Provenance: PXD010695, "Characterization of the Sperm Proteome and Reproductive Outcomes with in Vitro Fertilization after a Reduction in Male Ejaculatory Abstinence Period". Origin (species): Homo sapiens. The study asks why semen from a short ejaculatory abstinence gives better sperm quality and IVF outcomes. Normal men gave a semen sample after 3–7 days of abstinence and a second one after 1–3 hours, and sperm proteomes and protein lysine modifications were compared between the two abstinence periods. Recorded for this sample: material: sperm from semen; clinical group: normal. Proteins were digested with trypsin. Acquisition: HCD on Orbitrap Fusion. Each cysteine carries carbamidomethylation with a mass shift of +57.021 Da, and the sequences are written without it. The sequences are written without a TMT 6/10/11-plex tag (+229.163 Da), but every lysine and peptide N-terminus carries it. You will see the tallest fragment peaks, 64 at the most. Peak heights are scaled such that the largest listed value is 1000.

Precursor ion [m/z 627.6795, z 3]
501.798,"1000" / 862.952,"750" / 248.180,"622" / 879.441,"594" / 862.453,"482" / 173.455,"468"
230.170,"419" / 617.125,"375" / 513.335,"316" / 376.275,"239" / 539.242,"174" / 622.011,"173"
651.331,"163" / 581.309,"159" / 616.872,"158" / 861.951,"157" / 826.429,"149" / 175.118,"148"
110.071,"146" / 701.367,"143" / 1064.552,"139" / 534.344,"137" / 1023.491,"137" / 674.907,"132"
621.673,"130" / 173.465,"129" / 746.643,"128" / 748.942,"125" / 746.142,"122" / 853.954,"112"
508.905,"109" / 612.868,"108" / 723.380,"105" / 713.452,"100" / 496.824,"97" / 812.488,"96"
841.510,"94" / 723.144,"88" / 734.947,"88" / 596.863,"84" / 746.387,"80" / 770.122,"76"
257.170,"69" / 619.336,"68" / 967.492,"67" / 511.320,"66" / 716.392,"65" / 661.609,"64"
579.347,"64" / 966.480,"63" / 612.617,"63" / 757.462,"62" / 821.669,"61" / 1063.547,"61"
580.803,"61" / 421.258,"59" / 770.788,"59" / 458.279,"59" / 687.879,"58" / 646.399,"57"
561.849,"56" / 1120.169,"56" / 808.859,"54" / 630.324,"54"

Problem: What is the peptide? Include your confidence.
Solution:
1) GYGGSIDSGPASAKR (high, 99%)

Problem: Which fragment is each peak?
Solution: 175.118 [y(1)], 458.279 [y(7)^2], 501.798 [y(8)^2], 687.879 [y(12)^2], 716.392 [y(13)^2], 651.331 [b(5)], 879.441 [b(7)], 966.480 [b(8)], 1023.491 [b(9)], 853.954 [b(14)^2], 841.510 [y(6)-NH3], 421.258 [y(6)-NH3^2], 621.673 [precursor-H2O^3], 622.011 [precursor-NH3^3], 230.170 [whole tag]